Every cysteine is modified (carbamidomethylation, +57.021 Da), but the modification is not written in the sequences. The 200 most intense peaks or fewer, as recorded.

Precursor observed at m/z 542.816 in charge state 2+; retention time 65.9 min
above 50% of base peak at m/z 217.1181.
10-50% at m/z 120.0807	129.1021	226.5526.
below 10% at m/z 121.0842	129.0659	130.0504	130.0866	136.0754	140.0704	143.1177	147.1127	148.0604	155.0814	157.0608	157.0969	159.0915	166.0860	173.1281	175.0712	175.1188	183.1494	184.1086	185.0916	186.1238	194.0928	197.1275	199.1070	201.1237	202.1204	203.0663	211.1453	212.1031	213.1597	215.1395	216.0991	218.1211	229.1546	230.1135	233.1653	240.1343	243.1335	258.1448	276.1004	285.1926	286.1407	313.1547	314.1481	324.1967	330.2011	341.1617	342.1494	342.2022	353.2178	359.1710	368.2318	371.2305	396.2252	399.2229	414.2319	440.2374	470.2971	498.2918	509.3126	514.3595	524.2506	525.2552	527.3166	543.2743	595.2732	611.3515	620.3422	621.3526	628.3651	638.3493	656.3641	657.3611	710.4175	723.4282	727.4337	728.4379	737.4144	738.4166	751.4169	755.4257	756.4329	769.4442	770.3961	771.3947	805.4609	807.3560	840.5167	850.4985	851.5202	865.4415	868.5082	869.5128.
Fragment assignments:
217.12  y2 +PT
330.20  y3 +I
258.14  b2 +EK
414.23  b4 +GV
656.36  b6 +EL
755.43  b7 +V
868.51  b8 +I
199.11  y2-H2O
240.13  b2-H2O
396.23  b4-H2O
638.35  b6-H2O
737.41  b7-H2O
850.50  b8-H2O
628.37  a6
727.43  a7
840.52  a8
129.10  int. GV-CO
157.10  int. GV
183.15  int. IP-CO
186.12  int. KG
211.15  int. IP
213.16  int. LV
215.14  int. EL-CO
243.13  int. EL
285.19  int. KGV
286.14  int. GVE
342.20  int. VEL
399.22  int. GVEL
218.12  y2+i
738.42  b7-H2O+i
756.43  b7+i
869.51  b8+i
Match: EKGVELVIPT, high
Explained intensity: 55% | Cleavages seen: 5 of 9 | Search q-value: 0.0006 | Protein match: Phosphoglycerate kinase (pgk, A0ABX5QUW8) | Protein positions: 255-264 | Peptide ends: one end was not made by the enzyme | Residues the ladder does not order: E1-K2, G3-V4, E5-L6, P9-T10

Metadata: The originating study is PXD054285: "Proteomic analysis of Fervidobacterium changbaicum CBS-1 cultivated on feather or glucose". The sample under study is from Fervidobacterium changbaicum. The sample: strain: CBS-1; genome: CP026721. The enzyme used for digestion was trypsin. Instrument | Orbitrap Exploris 480.